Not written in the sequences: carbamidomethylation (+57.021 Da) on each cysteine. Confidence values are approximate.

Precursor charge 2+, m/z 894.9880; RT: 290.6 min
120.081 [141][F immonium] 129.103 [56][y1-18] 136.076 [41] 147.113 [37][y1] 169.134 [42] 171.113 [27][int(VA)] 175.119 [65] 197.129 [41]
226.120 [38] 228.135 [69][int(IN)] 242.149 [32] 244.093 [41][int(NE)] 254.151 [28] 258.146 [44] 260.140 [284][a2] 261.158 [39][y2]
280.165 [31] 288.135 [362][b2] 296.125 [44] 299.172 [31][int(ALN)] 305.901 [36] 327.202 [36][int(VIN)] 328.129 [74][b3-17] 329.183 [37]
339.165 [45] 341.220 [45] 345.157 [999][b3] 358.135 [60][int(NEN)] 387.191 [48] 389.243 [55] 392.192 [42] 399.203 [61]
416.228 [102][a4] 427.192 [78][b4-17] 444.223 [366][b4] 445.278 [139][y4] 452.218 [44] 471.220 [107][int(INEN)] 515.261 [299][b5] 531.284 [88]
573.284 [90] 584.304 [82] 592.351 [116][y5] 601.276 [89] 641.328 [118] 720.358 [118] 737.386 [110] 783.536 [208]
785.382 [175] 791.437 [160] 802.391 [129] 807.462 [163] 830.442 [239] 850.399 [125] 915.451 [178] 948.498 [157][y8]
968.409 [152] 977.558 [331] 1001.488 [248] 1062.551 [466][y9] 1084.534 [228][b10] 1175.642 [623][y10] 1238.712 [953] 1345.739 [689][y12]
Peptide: [Delta:H(2)C(2)]-NFGVAVINENLFALNK
Match confidence: 90%
Mass error: +2.5 ppm; Matched intensity: 55%; Bonds covered: 12 of 15; Protein match: Pyrophosphate--fructose 6-phosphate 1-phosphotransferase (BN1205_067980, B9Q857); Residues: 936-951; Taxon: Toxoplasma gondii; Neutral mass: 1787.961 Da; Order not fixed by the main ion series: N1-F2, E9-N10, A13-L14

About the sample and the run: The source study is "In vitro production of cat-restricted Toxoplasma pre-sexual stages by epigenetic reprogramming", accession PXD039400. Species listed for the study: Homo sapiens and Toxoplasma gondii RH. Sample conditions: strain: RH AP2XII-1 mAID / AP2XI-2 mAID; material: infected human foreskin fibroblast cells; genotype: AP2XII-1 and AP2XI-2 conditional double knockdown (auxin-inducible degron); treatment: indole-3-acetic acid (AP2 depletion); time: 48 h; medium: DMEM with 10% fetal bovine serum. Proteolysis was carried out with trypsin. Instrument for these spectra: Q Exactive HF.